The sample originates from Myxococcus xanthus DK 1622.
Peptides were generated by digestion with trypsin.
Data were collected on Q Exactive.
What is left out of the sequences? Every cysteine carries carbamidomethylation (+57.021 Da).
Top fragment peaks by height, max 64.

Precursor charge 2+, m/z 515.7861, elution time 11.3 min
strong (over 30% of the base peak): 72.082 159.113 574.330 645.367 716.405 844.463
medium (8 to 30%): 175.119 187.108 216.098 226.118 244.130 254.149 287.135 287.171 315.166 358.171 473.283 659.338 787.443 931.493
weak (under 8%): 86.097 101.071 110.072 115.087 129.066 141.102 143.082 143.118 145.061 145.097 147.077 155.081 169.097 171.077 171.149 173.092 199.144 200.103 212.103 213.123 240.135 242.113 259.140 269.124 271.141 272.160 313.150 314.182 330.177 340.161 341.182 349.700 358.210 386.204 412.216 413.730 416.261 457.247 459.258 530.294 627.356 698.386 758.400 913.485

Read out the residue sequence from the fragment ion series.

The neutral mass of the precursor (m/z 515.7861, 2+) is 1029.558 Da.

For the y series, read from the C-terminus and start from water plus a proton (19.018):
y1 175.119: +156.101 = R
y 416.261: +241.142 = a gap that may be L/I + Q (this step gives no order)
y 473.283: +57.022 = G
y 574.330: +101.047 = T
y 645.367: +71.037 = A
y 716.405: +71.038 = A
y 787.443: +71.038 = A
y 844.463: +57.020 = G
y 931.493: +87.030 = S
Remainder from the last y ion to MH+: 99.07 = V

b-ion ladder, read starting at the N-terminus, from a single proton (1.007):
b2 187.108: +186.101 = a gap that may be S + V (this step gives no order)
b3 244.130: +57.022 = G
b4 315.166: +71.036 = A
b5 386.204: +71.038 = A

So far the sequence reads VSGAAATG<241.142>R, with masses in place of the unread parts.

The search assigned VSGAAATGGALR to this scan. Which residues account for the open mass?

GAL weighs 241.143, for the gap of 241.142.
Calculated mass 1029.557 Da; observed 1029.558 Da.

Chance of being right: 99%
Matched peaks: y1 = 175.119, y4 = 416.261, y5 = 473.283, y6 = 574.330, y7 = 645.367, y8 = 716.405, y9 = 787.443, y10 = 844.463, y11 = 931.493, b2 = 187.108, b3 = 244.130, b4 = 315.166, b5 = 386.204, y7-H2O = 627.356, y7-H2O^2 = 314.182, y8-H2O^2 = 349.700, y10-H2O^2 = 413.730, y11-H2O = 913.485, b2-H2O = 169.097, b3-H2O = 226.118, a2 = 159.113, a4 = 287.171, a5 = 358.210, internal GA-CO = 101.071, internal AA-CO = 115.087, internal GA = 129.066, internal AA = 143.082, internal SG = 145.061, internal AT-CO = 145.097, internal AT-H2O = 155.081, internal AT = 173.092, internal GAA = 200.103, internal SGA = 216.098, internal GAAA = 271.141, internal SGAA = 287.135, imm(V) = 72.082, imm(L/I) = 86.097